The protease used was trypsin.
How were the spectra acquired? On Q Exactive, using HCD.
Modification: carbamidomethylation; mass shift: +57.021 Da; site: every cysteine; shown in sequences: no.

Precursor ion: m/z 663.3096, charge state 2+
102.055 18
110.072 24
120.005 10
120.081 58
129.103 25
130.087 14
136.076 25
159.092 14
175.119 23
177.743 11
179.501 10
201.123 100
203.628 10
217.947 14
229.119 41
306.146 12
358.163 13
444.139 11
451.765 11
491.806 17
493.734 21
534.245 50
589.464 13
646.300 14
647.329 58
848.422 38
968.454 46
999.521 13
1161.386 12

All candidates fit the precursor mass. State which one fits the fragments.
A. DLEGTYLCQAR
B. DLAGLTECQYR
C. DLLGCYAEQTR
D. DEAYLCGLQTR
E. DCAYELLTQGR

A fits best.

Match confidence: 99%
Peak labels:
imm E: 102.055
imm Y: 136.076
y1: 175.119
a2: 201.123
b2: 229.119
b3: 358.163
y4: 534.245
y5: 647.329
y8: 968.454